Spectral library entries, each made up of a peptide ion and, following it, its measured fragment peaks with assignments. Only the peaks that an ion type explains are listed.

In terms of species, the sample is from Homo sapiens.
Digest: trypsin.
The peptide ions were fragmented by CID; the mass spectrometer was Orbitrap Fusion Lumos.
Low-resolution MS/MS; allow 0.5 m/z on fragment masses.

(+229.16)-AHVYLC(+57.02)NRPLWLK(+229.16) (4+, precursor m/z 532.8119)
269.24 11 b3++
350.76 26 b4++
376.30 28 y1+
407.32 10 b5++
410.29 5 a2+
438.36 52 b2+
439.38 6 b2+ isotope
489.44 14 y2+
537.40 15 b3+
547.53 9 b11+++
564.39 37 y11+++
578.39 13 y7++
658.55 86 y8++
675.51 4 y3+
700.38 8 b4+
715.12 100 y9++
727.60 12 b10++
796.65 57 y10++
820.63 12 b11++
Posterior probability: 99%

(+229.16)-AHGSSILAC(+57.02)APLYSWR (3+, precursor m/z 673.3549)
326.17 8 b5-H2O++
335.10 7 b5++
391.75 27 b6++
411.35 19 y6++
446.85 8 y7++
448.30 67 y3+
483.84 56 b8++
526.91 10 y8++
562.30 8 y9++
563.87 51 b9++
599.37 83 b10++
611.31 12 y4+
618.95 7 y10++
704.47 10 b12++
782.46 10 b6+
786.00 19 b13++
821.48 100 y6+
822.42 16 y6+ isotope
892.54 27 y7+
895.54 12 b7+
966.57 9 b8+
1052.53 38 y8+
1053.44 7 y8+ isotope
1123.56 24 y9+
1197.64 9 b10+
1236.62 7 y10+
Posterior probability: 99%

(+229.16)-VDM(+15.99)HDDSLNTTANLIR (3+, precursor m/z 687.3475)
422.32 37 b5++
444.29 60 b2+
479.78 64 b6++
515.38 19 y4+
523.26 66 b7++
570.84 69 b8-H2O++
579.84 24 b8++
586.43 31 y5+
636.81 72 b9++
669.44 41 y6-H2O+
670.36 15 y6-H2O+ isotope
678.46 29 b10-H2O++
788.54 52 y7+
808.96 49 y14++
884.50 16 y8-H2O+
885.51 16 y8-NH3+
887.07 21 b14++
902.53 100 y8+
943.58 14 b15++
1015.61 18 y9+
1102.67 20 y10+
1217.68 17 y11+
Posterior probability: 99%